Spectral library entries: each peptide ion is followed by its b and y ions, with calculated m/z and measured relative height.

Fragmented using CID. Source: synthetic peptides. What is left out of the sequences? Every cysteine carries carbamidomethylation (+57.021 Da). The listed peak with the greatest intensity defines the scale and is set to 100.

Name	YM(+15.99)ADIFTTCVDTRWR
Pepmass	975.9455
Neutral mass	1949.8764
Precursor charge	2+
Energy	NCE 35
727.864 : 100 y11^2
618.347 : 54 y4
1333.544 : 10 b11
959.418 : 5 b8
671.322 : 4 y10^2
785.378 : 3 y12^2
733.374 : 3 y5
820.896 : 3 y13^2
757.323 : 3 b6
361.198 : 3 y2
858.370 : 2 b7
497.170 : 2 b4
597.788 : 2 y9^2
1776.772 : 1 b14
610.254 : 1 b5
1093.521 : 1 y8
1218.517 : 1 b10
832.442 : 1 y6
547.264 : 1 y8^2
1341.637 : 1 y10
1194.568 : 1 y9
894.414 : 1 y14^2
992.473 : 1 y7
1590.693 : 1 b13
1119.448 : 1 b9
517.299 : 1 y3
382.143 : 1 b3
311.106 : 1 b2
1454.721 : 1 y11
1640.785 : 1 y13
1569.748 : 1 y12
1434.592 : 1 b12

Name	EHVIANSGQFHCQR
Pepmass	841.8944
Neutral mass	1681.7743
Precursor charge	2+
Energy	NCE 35
664.341 : 100 b6
479.261 : 38 b4
1204.528 : 35 y10
1133.490 : 20 y9
600.267 : 18 y4
366.177 : 16 b3
777.373 : 16 y13^2
463.208 : 13 y3
550.298 : 12 b5
747.336 : 12 y5
1317.612 : 11 y11
751.373 : 9 b7
267.109 : 9 b2
1083.522 : 9 b10
1019.448 : 8 y8
567.249 : 8 y9^2
932.416 : 7 y7
708.844 : 7 y12^2
1220.581 : 3 b11
1380.611 : 3 b12
1416.680 : 3 y12
542.265 : 2 b10^2
808.395 : 2 b8
466.711 : 2 y7^2
659.309 : 2 y11^2
754.839 : 1 b13^2
404.701 : 1 b8^2
690.809 : 1 b12^2
875.394 : 1 y6

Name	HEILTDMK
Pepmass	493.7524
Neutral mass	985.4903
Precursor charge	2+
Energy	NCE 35
709.352 : 100 b6
278.153 : 63 y2
720.396 : 34 y6
849.439 : 19 y7
267.109 : 19 b2
607.312 : 9 y5
840.392 : 8 b7
380.193 : 8 b3
147.113 : 3 y1
594.325 : 2 b5
393.180 : 2 y3
304.160 : 1 y5^2
420.700 : 1 b7^2
425.223 : 1 y7^2
355.179 : 1 b6^2
247.142 : 1 b4^2
493.277 : 1 b4
494.228 : 1 y4

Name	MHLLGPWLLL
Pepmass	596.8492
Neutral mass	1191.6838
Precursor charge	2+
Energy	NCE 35
531.302 : 100 b9^2
531.329 : 100 y9^2
474.760 : 62 b8^2
948.512 : 40 b8
245.186 : 10 y2
552.296 : 10 b5
495.275 : 9 b4
698.424 : 7 y6
1061.596 : 6 b9
1061.651 : 6 y9
835.428 : 5 b7
382.191 : 3 b3
269.107 : 2 b2
641.402 : 2 y5
811.508 : 2 y7
358.270 : 2 y3
418.218 : 2 b7^2
325.178 : 1 b6^2
924.592 : 1 y8
649.349 : 1 b6
544.349 : 1 y4

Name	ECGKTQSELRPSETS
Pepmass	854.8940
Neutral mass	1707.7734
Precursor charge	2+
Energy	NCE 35
790.373 : 100 y14^2
1234.591 : 89 y11
789.410 : 77 y7
1189.563 : 70 b10
1005.485 : 68 y9
676.326 : 67 y6
520.225 : 62 y5
802.373 : 48 b14^2
710.357 : 43 y13^2
1133.543 : 37 y10
751.849 : 32 b13^2
918.453 : 23 y8
791.335 : 19 b7
687.328 : 15 b12^2
1033.462 : 15 b9
920.378 : 14 b8
681.847 : 11 y12^2
704.303 : 10 b6
1419.707 : 9 y13
576.245 : 9 b5
475.197 : 5 b4
290.081 : 3 b2
503.246 : 3 y9^2
643.812 : 2 b11^2
347.102 : 2 b3
595.285 : 2 b10^2
336.140 : 2 y3
567.275 : 2 y10^2
396.171 : 1 b7^2
1362.686 : 1 y12
1373.648 : 1 b12
423.172 : 1 y4
1286.616 : 1 b11
395.209 : 1 y7^2
617.799 : 1 y11^2

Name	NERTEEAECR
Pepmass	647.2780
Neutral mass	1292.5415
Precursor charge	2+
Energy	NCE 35
959.406 : 100 b8
335.150 : 79 y2
525.735 : 57 y8^2
630.284 : 44 b5
535.229 : 38 y4
759.327 : 36 b6
664.272 : 25 y5
894.362 : 25 y7
830.364 : 14 b7
590.257 : 12 y9^2
793.315 : 11 y6
1119.437 : 10 b9
400.194 : 8 b3
464.192 : 5 y3
501.242 : 4 b4
244.093 : 4 b2
480.207 : 2 b8^2
380.167 : 1 b6^2
397.161 : 1 y6^2
1050.463 : 1 y8
1179.506 : 1 y9

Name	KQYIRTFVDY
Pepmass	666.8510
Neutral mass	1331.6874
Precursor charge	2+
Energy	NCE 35
576.314 : 100 b9^2
1076.541 : 33 y8
1204.600 : 32 y9
518.801 : 22 b8^2
913.478 : 10 y7
800.394 : 9 y6
1036.594 : 8 b8
297.108 : 6 y2
937.525 : 6 b7
469.266 : 4 b7^2
689.409 : 4 b5
644.293 : 3 y5
602.803 : 3 y9^2
533.308 : 3 b4
257.161 : 2 b2
1151.621 : 2 b9
396.177 : 2 y3
790.457 : 2 b6
420.224 : 1 b3
457.243 : 1 y7^2
543.245 : 1 y4
538.774 : 1 y8^2
345.208 : 1 b5^2
400.701 : 1 y6^2

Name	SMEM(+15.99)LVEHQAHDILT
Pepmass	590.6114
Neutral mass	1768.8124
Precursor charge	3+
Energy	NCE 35
769.342 : 100 b13^2
776.377 : 44 y13^2
551.239 : 17 b9^2
581.796 : 16 y10^2
712.800 : 14 b12^2
219.080 : 5 b2
711.856 : 3 y12^2
495.158 : 2 b4
532.262 : 2 y9^2
233.150 : 2 y2
655.287 : 2 b11^2
836.353 : 2 b7
608.242 : 2 b5
348.122 : 2 b3
638.338 : 1 y11^2
467.741 : 1 y8^2
461.261 : 1 y4
487.210 : 1 b8^2
669.357 : 1 y6
841.897 : 1 y14^2
299.663 : 1 y5^2
934.474 : 1 y8
598.320 : 1 y5
346.234 : 1 y3
973.412 : 1 b8
797.415 : 1 y7
1172.507 : 1 b10
399.211 : 1 y7^2
1101.470 : 1 b9
1063.517 : 1 y9
335.182 : 1 y6^2
1309.566 : 1 b11
1424.593 : 1 b12
1537.677 : 1 b13
1275.669 : 1 y11
1162.585 : 1 y10

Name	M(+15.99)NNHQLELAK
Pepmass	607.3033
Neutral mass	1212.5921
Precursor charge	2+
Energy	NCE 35
1067.494 : 100 b9
883.373 : 94 b7
996.457 : 68 b8
838.478 : 62 y7
331.234 : 54 y3
460.277 : 50 y4
701.419 : 43 y6
573.361 : 38 y5
952.521 : 36 y8
498.732 : 33 b8^2
513.187 : 29 b4
754.330 : 29 b6
641.246 : 27 b5
218.150 : 26 y2
442.190 : 23 b7^2
534.251 : 19 b9^2
419.743 : 17 y7^2
262.086 : 16 b2
376.129 : 11 b3
533.786 : 11 y9^2
1066.564 : 7 y9
351.213 : 1 y6^2
287.184 : 1 y5^2

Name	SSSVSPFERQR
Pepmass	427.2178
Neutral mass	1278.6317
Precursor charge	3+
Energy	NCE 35
553.267 : 100 b10^2
553.291 : 100 y9^2
460.241 : 19 y7^2
509.775 : 13 y8^2
175.071 : 8 b2
175.119 : 8 y1
416.725 : 2 y6^2
596.807 : 2 y10^2
361.172 : 1 b4
588.321 : 1 y4
262.103 : 1 b3
368.198 : 1 y5^2
545.257 : 1 b6
448.204 : 1 b5
489.238 : 1 b9^2
459.279 : 1 y3
692.325 : 1 b7
303.178 : 1 y2
152.092 : 1 y2^2
294.664 : 1 y4^2

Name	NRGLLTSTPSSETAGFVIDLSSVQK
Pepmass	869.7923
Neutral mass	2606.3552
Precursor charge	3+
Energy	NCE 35
461.272 : 100 y4
889.499 : 69 y8
776.415 : 46 y7
973.995 : 40 b19^2
1192.657 : 40 y11
810.405 : 39 b16^2
988.567 : 38 y9
548.304 : 35 y5
843.468 : 25 b8
661.388 : 18 y6
736.871 : 17 b15^2
708.360 : 17 b14^2
1027.518 : 17 y20^2
1027.553 : 17 b10
1135.636 : 14 y10
882.954 : 10 y17^2
1084.060 : 8 y21^2
1263.694 : 8 y12
655.389 : 7 b6
374.240 : 6 y3
742.421 : 5 b7
672.841 : 5 b13^2
834.428 : 5 y16^2
554.341 : 4 b5
1364.742 : 4 y13
976.994 : 4 y19^2
933.478 : 4 y18^2
1243.628 : 4 b12
622.318 : 3 b12^2
1140.602 : 3 y22^2
275.171 : 3 y2
682.875 : 3 y13^2
1344.675 : 2 b13
1415.713 : 2 b14
441.257 : 2 b4
632.351 : 2 y12^2
445.253 : 2 y8^2
568.322 : 2 y10^2
1114.585 : 2 b11
1472.734 : 1 b15
596.832 : 1 y11^2
1619.802 : 1 b16
940.521 : 1 b9
422.238 : 1 b8^2
557.796 : 1 b11^2
1764.901 : 1 y17
514.280 : 1 b10^2
328.173 : 1 b3
328.198 : 1 b6^2
1718.871 : 1 b17
1493.785 : 1 y14
1580.817 : 1 y15
331.198 : 1 y6^2
271.151 : 1 b2
1667.849 : 1 y16
1946.982 : 1 b19

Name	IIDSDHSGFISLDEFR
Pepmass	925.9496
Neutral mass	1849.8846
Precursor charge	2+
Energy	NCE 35
766.373 : 100 y6
1170.579 : 100 y10
812.866 : 82 y14^2
1083.547 : 76 y9
1085.526 : 50 b10
879.457 : 48 y7
755.352 : 46 y13^2
1307.638 : 46 y11
681.320 : 38 b6
654.323 : 37 y11^2
972.442 : 37 b9
1400.669 : 37 b13
451.230 : 33 y3
768.352 : 32 b7
322.187 : 31 y2
869.408 : 22 y15^2
1026.526 : 20 y8
679.341 : 19 y5
1529.712 : 18 b14
566.257 : 16 y4
825.374 : 13 b8
1285.642 : 10 b12
544.261 : 9 b5
1172.558 : 9 b11
1422.665 : 8 y12
1624.724 : 7 y14
1676.780 : 5 b15
711.836 : 5 y12^2
542.277 : 4 y9^2
543.267 : 3 b10^2
1509.697 : 3 y13
838.894 : 3 b15^2
429.234 : 2 b4
342.202 : 2 b3
586.783 : 2 b11^2
765.360 : 2 b14^2
1737.808 : 1 y15
413.190 : 1 b8^2
643.325 : 1 b12^2

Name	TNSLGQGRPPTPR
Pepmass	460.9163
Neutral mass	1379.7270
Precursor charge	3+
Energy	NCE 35
583.325 : 100 y11^2
483.267 : 65 y9^2
454.757 : 44 y8^2
539.809 : 14 y10^2
216.098 : 13 b2
390.727 : 7 y7^2
567.325 : 6 y5
640.347 : 4 y12^2
303.130 : 4 b3
407.712 : 4 b8^2
284.166 : 2 y5^2
416.214 : 2 b4
362.217 : 1 y6^2
373.219 : 1 y3
470.272 : 1 y4
601.294 : 1 b6
814.417 : 1 b8
555.289 : 1 b11^2
603.815 : 1 b12^2
473.235 : 1 b5
272.172 : 1 y2
175.119 : 1 y1
456.238 : 1 b9^2
658.315 : 1 b7
504.765 : 1 b10^2
235.640 : 1 y4^2
187.113 : 1 y3^2
136.589 : 1 y2^2